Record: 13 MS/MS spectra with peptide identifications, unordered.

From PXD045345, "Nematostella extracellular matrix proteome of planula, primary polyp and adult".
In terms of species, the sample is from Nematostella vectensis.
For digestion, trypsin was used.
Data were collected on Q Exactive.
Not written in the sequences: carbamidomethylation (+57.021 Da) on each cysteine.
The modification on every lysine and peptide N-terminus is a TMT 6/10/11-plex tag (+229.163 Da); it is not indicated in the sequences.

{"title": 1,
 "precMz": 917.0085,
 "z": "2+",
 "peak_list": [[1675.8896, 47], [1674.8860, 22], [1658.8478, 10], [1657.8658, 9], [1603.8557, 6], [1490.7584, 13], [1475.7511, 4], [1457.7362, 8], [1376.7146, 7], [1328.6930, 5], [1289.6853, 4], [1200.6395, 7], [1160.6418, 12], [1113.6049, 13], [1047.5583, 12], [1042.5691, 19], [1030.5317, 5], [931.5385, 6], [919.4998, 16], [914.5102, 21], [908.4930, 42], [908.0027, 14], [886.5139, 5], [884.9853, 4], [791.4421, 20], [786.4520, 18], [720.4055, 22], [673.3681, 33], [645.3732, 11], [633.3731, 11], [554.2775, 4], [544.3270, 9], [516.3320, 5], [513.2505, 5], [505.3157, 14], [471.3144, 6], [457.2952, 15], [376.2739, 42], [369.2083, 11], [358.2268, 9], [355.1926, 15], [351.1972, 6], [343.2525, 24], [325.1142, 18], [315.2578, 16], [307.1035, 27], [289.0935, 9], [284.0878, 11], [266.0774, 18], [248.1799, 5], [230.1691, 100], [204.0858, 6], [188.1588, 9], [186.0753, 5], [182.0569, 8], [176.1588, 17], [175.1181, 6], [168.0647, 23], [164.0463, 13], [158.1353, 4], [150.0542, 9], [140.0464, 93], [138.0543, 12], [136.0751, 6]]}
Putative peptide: LNSELQQASQEK
P(correct): 0.99
Formula: C72[13C]8H135N19[15N]2O27; Organism: Nematostella vectensis
Marked peaks: tag ion 230.1691, a1 315.2578, b1 343.2525, y1 376.2739, b2 457.2952, y2 505.3157, a3 516.3320, b3 544.3270, y3 633.3731, a4 645.3732, b4 673.3681, y4 720.4055, b5 786.4520, y5 791.4421, a6 886.5139, parent-H2O++ 908.0027, parent-NH3++ 908.4930, b6 914.5102, y6 919.4998, y7-NH3 1030.5317, b7 1042.5691, y7 1047.5583, b8 1113.6049, y8 1160.6418, b9 1200.6395, y9 1289.6853, b10 1328.6930, y10 1376.7146, b11 1457.7362, y11 1490.7584

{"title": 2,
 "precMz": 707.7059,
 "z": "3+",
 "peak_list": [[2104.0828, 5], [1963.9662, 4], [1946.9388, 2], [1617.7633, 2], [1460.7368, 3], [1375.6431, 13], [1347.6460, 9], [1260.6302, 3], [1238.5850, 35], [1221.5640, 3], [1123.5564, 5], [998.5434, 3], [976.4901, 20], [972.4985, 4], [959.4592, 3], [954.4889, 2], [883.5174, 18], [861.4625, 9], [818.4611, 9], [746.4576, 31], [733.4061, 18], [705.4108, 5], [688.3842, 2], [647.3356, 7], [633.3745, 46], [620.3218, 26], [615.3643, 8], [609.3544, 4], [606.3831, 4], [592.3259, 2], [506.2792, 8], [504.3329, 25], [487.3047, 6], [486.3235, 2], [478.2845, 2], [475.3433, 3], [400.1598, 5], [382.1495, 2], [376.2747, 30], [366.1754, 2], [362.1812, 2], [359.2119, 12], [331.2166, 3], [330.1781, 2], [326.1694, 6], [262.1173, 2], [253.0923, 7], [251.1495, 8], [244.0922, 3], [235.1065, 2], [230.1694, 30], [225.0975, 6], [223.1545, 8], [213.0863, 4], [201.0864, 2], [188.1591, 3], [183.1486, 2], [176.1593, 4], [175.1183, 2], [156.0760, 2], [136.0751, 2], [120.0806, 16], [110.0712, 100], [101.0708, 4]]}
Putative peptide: EFNLQDFDHLEQK
P(correct): 0.99
Formula: C90[13C]8H147N21[15N]2O29; Organism: Nematostella vectensis
Marked peaks: immonium Q 101.0708, immonium H 110.0712, immonium F 120.0806, int. HL-CO 223.1545, int. DH-CO 225.0975, tag ion 230.1694, int. QD 244.0922, int. HL 251.1495, int. DH 253.0923, int. FN 262.1173, a1 331.2166, b1 359.2119, int. DHL 366.1754, y1 376.2747, int. FDH 400.1598, a2 478.2845, y2-H2O 486.3235, y2-NH3 487.3047, y2 504.3329, b2 506.2792, a3 592.3259, y3-H2O 615.3643, b3 620.3218, y3 633.3745, a4 705.4108, b4 733.4061, y4 746.4576, b5 861.4625, y5 883.5174, b6-NH3 959.4592, b6 976.4901, y6 998.5434, b7 1123.5564, b8-NH3 1221.5640, b8 1238.5850, y8 1260.6302, a9 1347.6460, b9 1375.6431, b11 1617.7633

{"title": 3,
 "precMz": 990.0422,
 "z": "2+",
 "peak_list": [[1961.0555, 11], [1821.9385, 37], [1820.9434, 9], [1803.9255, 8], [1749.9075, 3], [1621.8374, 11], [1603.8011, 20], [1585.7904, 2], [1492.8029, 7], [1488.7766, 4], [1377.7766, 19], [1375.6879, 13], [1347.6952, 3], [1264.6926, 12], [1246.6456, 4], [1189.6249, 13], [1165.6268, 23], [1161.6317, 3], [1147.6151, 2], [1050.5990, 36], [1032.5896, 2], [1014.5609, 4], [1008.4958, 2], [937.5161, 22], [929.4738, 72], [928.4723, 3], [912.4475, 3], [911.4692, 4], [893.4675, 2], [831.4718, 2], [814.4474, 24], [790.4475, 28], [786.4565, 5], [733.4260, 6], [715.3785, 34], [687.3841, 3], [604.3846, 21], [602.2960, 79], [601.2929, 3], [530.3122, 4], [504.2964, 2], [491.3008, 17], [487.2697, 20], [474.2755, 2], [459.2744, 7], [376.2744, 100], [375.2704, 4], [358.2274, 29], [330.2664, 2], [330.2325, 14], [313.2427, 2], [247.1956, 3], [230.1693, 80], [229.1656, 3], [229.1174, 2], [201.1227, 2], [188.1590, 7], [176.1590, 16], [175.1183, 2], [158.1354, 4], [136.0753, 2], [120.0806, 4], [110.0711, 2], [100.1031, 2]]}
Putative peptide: QEDLVDLFGELDK
P(correct): 0.99
Formula: C83[13C]8H145N17[15N]2O29; Organism: Nematostella vectensis
Marked peaks: immonium F 120.0806, int. DL-CO 201.1227, int. DL 229.1174, tag ion 230.1693, a1 330.2325, b1 358.2274, y1 376.2744, a2 459.2744, y2-NH3 474.2755, b2 487.2697, y2 491.3008, b3 602.2960, y3 604.3846, a4 687.3841, b4 715.3785, y4 733.4260, a5 786.4565, y5 790.4475, b5 814.4474, b6-H2O 911.4692, b6-NH3 912.4475, b6 929.4738, y6 937.5161, y7-H2O 1032.5896, y7 1050.5990, y8-H2O 1147.6151, a8 1161.6317, y8 1165.6268, b8 1189.6249, b9 1246.6456, y9 1264.6926, a10 1347.6952, b10 1375.6879, y10 1377.7766, b11 1488.7766, y11 1492.8029, b12-H2O 1585.7904, b12 1603.8011, y12 1621.8374

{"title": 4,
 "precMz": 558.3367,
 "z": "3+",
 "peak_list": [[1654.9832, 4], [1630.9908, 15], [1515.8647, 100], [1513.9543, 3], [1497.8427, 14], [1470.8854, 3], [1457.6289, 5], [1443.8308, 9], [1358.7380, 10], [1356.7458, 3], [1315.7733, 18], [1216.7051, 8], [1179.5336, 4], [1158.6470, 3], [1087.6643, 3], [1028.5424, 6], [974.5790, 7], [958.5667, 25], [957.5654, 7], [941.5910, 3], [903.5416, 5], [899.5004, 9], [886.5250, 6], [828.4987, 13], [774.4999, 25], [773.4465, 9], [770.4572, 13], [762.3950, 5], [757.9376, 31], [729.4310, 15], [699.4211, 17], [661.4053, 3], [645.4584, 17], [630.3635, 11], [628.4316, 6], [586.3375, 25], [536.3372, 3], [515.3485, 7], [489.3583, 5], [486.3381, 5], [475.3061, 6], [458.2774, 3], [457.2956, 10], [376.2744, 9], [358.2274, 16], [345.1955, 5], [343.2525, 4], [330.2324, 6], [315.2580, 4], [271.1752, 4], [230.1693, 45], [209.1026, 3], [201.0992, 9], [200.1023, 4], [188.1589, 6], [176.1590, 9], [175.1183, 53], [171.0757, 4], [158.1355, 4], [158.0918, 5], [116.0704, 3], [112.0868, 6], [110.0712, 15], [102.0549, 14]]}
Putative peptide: QVELAEELKR
P(correct): 0.99
Formula: C68[13C]8H131N17[15N]2O22; Organism: Nematostella vectensis
Marked peaks: immonium E 102.0549, immonium R-NH3 112.0868, y1-NH3 158.0918, y1 175.1183, tag ion 230.1693, a1 330.2324, b1 358.2274, b2 457.2956, y2-NH3 515.3485, b3 586.3375, y3-NH3 628.4316, y3 645.4584, b4 699.4211, int. EELK 729.4310, b5 770.4572, y4 774.4999, b6 899.5004, y5 903.5416, y6 974.5790, b7 1028.5424, y7 1087.6643, y8 1216.7051, y9 1315.7733

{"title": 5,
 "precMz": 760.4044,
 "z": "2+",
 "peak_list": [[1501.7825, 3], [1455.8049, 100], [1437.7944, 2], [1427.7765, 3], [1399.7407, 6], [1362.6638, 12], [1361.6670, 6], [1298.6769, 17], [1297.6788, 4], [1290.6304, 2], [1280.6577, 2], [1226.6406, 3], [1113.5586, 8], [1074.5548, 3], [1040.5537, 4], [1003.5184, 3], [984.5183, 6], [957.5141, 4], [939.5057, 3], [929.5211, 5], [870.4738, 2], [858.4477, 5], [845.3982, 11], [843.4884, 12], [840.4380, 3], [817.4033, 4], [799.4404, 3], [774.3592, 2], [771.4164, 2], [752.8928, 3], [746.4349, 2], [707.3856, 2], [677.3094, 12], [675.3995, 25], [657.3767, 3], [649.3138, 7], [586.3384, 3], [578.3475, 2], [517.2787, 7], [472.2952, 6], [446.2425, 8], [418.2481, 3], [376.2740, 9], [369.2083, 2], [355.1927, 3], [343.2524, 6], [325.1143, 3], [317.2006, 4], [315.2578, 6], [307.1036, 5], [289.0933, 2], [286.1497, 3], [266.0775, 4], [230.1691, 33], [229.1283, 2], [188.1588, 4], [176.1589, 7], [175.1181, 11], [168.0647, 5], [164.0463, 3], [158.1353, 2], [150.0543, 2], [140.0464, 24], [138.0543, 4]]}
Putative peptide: IENAGGSVM[+15.9949]IQR
P(correct): 0.90
Formula: C60[13C]4H111N18[15N]O21S; Organism: Nematostella vectensis
Marked peaks: y1 175.1181, tag ion 230.1691, y2-NH3 286.1497, a1 315.2578, b1 343.2524, b2 472.2952, b3 586.3384, b4 657.3767, b6 771.4164, y8-CH4SO 799.4404, b7-H2O 840.4380, b7 858.4477, y9-CH4SO 870.4738, a8 929.5211, b8-H2O 939.5057, b8 957.5141, y10-CH4SO 984.5183, b9-CH4SO 1040.5537, y11-CH4SO 1113.5586

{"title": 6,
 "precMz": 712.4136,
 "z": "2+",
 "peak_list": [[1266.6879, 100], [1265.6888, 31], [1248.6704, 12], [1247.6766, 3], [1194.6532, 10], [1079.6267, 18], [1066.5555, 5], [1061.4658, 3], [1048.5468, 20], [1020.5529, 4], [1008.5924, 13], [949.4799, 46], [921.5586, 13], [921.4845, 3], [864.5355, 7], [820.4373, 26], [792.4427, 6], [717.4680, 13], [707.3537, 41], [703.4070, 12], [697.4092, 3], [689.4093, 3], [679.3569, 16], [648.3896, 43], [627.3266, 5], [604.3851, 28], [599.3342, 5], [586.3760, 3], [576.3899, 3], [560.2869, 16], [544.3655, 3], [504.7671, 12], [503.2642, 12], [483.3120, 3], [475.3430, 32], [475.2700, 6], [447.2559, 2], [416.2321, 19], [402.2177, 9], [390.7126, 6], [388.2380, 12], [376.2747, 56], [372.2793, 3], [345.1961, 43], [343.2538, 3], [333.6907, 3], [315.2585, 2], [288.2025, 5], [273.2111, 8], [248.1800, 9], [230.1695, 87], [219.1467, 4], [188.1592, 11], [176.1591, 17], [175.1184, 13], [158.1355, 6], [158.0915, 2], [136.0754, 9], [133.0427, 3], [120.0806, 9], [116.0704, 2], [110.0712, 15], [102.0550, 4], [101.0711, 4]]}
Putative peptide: DASGFIEVK
P(correct): 0.99
Formula: C59[13C]8H108N12[15N]2O19; Organism: Nematostella vectensis
Marked peaks: immonium E 102.0550, immonium F 120.0806, tag ion 230.1695, b1 345.1961, y1 376.2747, a2 388.2380, b2 416.2321, a3 475.2700, y2 475.3430, b3 503.2642, b4 560.2869, y3-H2O 586.3760, y3 604.3851, a5 679.3569, parent-H2O++ 703.4070, b5 707.3537, y4 717.4680, a6 792.4427, b6 820.4373, y5 864.5355, a7 921.4845, y6 921.5586, b7 949.4799, y7 1008.5924, a8 1020.5529, b8 1048.5468, y8 1079.6267

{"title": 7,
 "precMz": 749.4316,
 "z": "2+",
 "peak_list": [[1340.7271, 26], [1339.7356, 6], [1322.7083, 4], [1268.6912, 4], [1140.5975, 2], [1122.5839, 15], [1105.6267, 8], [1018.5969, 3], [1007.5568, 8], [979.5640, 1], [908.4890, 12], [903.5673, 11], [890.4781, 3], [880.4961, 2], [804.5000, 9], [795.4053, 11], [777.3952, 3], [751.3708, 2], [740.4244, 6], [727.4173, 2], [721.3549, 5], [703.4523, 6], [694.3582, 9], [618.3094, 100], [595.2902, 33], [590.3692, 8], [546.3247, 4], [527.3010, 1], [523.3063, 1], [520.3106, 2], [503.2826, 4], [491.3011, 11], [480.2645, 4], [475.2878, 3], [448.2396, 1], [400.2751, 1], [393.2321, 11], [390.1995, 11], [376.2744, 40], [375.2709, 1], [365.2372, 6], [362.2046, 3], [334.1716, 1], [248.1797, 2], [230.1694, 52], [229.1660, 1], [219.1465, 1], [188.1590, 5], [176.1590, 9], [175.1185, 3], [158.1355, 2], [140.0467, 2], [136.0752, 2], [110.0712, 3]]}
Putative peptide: YSDVTLVDK
P(correct): 0.99
Formula: C62[13C]8H114N12[15N]2O21; Organism: Nematostella vectensis
Marked peaks: immonium Y 136.0752, tag ion 230.1694, a1 365.2372, y1 376.2744, b1 393.2321, b2 480.2645, y2 491.3011, y3 590.3692, b3 595.2902, b4 694.3582, y4 703.4523, parent-H2O++ 740.4244, b5-H2O 777.3952, b5 795.4053, y5 804.5000, a6 880.4961, b6-H2O 890.4781, y6 903.5673, b6 908.4890, a7 979.5640, b7 1007.5568, y7 1018.5969, y8 1105.6267, b8 1122.5839

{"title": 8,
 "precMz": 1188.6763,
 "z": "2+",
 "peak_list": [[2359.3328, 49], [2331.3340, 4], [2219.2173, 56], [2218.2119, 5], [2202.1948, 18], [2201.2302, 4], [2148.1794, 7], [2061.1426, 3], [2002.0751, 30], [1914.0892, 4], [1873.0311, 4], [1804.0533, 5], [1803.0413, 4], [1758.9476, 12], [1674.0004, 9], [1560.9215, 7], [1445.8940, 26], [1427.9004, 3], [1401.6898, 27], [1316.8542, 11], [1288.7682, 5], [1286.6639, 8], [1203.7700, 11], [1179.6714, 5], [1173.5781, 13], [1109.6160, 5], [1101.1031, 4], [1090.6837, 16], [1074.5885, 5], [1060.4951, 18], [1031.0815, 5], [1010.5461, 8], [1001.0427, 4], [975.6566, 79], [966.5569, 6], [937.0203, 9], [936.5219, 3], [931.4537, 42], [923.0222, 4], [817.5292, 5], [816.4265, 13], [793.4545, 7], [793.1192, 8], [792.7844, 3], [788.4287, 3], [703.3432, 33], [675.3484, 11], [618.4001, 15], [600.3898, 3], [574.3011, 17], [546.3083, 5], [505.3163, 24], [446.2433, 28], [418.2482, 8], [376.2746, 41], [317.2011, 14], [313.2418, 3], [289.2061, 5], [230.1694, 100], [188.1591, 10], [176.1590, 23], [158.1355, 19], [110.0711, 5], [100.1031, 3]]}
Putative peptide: SEQELDELLDKIEK
P(correct): 0.99
Formula: C96[13C]12H181N20[15N]3O35; Organism: Nematostella vectensis
Marked peaks: tag ion 230.1694, a1 289.2061, b1 317.2011, y1 376.2746, a2 418.2482, b2 446.2433, y2 505.3163, a3 546.3083, b3 574.3011, y3-H2O 600.3898, y3 618.4001, a4 675.3484, b4 703.3432, a5 788.4287, b5 816.4265, b6 931.4537, b12++ 936.5219, y4 975.6566, b13++ 1001.0427, b7 1060.4951, y5 1090.6837, b8 1173.5781, parent-H2O++ 1179.6714, y6 1203.7700, b9 1286.6639, y7 1316.8542, b10 1401.6898, y8 1445.8940, y9 1560.9215, y10 1674.0004, b11 1758.9476, y11 1803.0413, y11 isotope 1804.0533, y12-NH3 1914.0892

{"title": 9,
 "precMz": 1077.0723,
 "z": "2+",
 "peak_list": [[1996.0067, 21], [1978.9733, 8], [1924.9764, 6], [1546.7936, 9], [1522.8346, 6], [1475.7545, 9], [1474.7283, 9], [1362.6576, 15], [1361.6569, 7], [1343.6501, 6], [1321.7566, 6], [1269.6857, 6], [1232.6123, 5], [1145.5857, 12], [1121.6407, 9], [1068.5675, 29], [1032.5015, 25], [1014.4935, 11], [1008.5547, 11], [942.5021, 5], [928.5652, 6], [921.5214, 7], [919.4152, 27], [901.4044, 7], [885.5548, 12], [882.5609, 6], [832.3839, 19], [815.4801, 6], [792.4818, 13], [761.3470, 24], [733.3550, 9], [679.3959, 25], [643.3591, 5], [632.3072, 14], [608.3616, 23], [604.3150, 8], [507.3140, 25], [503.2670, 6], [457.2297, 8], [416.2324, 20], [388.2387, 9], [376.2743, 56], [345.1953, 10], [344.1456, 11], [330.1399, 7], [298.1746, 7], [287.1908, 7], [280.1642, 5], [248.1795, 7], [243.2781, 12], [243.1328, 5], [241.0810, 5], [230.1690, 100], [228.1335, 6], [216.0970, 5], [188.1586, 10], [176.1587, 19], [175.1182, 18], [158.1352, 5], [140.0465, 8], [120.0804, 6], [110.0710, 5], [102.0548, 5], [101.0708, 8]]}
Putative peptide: GESEEASLLSEIATMK
P(correct): 0.99
Formula: C86[13C]8H159N19[15N]2O33S; Organism: Nematostella vectensis
Marked peaks: immonium E 102.0548, tag ion 230.1690, int. EI 243.1328, b1 287.1908, y1 376.2743, a2 388.2387, b2 416.2324, b3 503.2670, y2 507.3140, a4 604.3150, y3 608.3616, b4 632.3072, y4 679.3959, a5 733.3550, b5 761.3470, y5 792.4818, b6 832.3839, b7-H2O 901.4044, b7 919.4152, y6 921.5214, y7 1008.5547, b8-H2O 1014.4935, b8 1032.5015, y8 1121.6407, b9 1145.5857, b10 1232.6123, y10 1321.7566, b11-H2O 1343.6501, b11 1361.6569, b12 1474.7283

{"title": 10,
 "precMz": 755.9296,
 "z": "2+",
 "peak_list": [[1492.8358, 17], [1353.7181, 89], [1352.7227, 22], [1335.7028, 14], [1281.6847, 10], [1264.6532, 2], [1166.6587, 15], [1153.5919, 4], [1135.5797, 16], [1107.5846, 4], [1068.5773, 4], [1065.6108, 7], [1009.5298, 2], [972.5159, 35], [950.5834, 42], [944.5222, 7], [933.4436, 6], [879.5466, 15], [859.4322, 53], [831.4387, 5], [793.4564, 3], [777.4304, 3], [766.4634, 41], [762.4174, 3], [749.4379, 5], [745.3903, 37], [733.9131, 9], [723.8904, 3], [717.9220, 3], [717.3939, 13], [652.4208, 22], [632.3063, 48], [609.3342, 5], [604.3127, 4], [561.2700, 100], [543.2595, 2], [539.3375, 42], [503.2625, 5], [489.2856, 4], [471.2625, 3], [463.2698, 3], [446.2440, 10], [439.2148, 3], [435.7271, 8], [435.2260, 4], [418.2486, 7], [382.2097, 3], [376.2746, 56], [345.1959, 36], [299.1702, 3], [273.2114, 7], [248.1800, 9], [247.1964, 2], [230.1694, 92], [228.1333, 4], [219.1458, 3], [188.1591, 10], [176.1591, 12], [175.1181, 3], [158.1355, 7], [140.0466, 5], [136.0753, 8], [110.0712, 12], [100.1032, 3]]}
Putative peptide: DTDAINLYK
P(correct): 0.99
Formula: C62[13C]8H113N13[15N]2O21; Organism: Nematostella vectensis
Marked peaks: immonium Y 136.0753, int. IN 228.1333, tag ion 230.1694, int. AIN 299.1702, b1 345.1959, y1 376.2746, a2 418.2486, b2 446.2440, y2 539.3375, b3-H2O 543.2595, b3 561.2700, a4 604.3127, b4 632.3063, y3 652.4208, a5 717.3939, b5 745.3903, y4-NH3 749.4379, y4 766.4634, a6 831.4387, b6 859.4322, y5 879.5466, a7 944.5222, y6 950.5834, b7 972.5159, y7 1065.6108, a8 1107.5846, b8 1135.5797, y8 1166.6587

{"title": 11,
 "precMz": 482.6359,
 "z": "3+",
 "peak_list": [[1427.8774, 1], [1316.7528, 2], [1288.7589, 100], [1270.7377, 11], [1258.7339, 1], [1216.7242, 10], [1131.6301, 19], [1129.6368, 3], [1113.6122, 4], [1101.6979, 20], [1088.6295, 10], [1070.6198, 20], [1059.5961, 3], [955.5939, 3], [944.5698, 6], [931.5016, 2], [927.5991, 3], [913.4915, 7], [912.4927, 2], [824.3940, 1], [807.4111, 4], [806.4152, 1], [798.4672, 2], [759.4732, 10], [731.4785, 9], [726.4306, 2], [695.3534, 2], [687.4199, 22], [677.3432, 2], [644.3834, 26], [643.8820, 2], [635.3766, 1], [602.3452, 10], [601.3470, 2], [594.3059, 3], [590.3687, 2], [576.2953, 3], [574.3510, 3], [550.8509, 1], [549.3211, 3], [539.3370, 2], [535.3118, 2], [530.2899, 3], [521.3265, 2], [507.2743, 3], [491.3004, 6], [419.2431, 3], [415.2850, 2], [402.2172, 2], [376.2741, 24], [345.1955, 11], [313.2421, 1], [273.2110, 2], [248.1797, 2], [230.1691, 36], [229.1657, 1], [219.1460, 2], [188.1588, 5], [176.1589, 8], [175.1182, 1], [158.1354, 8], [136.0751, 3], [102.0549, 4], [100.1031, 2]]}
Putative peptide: DGKPVDK
P(correct): 0.99
Formula: C56[13C]12H115N12[15N]3O18; Organism: Nematostella vectensis
Marked peaks: tag ion 230.1691, b1 345.1955, y1 376.2741, b2 402.2172, y2 491.3004, y3 590.3687, y4 687.4199, a3 731.4785, b3 759.4732, a5 927.5991, b5 955.5939, b6 1070.6198, y6 1101.6979

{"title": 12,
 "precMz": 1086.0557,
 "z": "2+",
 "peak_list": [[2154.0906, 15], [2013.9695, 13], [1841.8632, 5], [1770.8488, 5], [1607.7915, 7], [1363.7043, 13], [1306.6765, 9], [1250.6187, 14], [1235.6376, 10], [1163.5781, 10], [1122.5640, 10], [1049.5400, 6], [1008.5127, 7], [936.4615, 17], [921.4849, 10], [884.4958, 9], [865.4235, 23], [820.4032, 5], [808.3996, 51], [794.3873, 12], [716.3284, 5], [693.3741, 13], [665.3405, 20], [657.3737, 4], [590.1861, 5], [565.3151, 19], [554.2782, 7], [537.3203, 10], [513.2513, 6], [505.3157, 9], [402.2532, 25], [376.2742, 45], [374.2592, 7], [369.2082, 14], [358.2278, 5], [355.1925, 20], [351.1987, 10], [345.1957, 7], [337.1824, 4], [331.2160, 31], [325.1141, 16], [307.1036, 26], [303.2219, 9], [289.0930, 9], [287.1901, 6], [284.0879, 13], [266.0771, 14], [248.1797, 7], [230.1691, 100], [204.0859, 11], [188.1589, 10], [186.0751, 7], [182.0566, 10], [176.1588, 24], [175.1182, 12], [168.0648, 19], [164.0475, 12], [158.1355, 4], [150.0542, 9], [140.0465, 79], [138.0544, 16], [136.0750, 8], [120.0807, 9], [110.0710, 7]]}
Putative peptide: TAYQDLSNLAAECEK
P(correct): 0.99
Formula: C87[13C]8H153N21[15N]2O32S; Organism: Nematostella vectensis
Marked peaks: immonium Y 136.0750, tag ion 230.1691, a1 303.2219, b1 331.2160, a2 374.2592, y1 376.2742, b2 402.2532, y2 505.3157, a3 537.3203, b3 565.3151, y3 665.3405, b4 693.3741, y4 794.3873, b5 808.3996, y5 865.4235, b6 921.4849, y6 936.4615, b7 1008.5127, y7 1049.5400, b8 1122.5640, y8 1163.5781, b9 1235.6376, y9 1250.6187, b10 1306.6765, y10 1363.7043

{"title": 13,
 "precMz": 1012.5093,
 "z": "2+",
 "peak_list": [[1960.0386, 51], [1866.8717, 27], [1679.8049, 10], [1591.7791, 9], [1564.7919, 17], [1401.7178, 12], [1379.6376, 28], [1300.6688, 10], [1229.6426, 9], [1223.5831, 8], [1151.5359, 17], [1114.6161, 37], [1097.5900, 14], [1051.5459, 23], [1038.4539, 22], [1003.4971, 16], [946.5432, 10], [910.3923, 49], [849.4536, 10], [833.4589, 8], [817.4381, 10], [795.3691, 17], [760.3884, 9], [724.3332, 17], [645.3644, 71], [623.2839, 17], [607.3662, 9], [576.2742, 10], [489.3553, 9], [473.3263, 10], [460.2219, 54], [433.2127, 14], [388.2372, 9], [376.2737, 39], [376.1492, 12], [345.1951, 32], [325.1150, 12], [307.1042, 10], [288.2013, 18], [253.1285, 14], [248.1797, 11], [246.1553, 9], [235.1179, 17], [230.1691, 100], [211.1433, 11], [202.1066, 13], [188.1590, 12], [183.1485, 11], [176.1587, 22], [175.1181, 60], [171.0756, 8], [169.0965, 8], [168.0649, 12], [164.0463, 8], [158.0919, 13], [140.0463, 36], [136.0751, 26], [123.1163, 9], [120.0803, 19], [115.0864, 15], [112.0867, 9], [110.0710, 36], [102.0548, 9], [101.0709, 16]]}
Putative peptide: DDYTADQLIDVISGNR
P(correct): 0.99
Formula: C83[13C]4H139N22[15N]O32; Organism: Nematostella vectensis
Marked peaks: immonium Q 101.0709, immonium R-NH3 112.0867, immonium Y 136.0751, y1-NH3 158.0919, y1 175.1181, tag ion 230.1691, b1 345.1951, y4 433.2127, b2 460.2219, b3 623.2839, y6 645.3644, b4 724.3332, y7 760.3884, b5 795.3691, b6 910.3923, parent-H2O++ 1003.4971, b7 1038.4539, y10-NH3 1097.5900, y10 1114.6161, b8 1151.5359, y11 1229.6426, y12 1300.6688, b10 1379.6376, y13 1401.7178, y14 1564.7919, b12 1591.7791, y15 1679.8049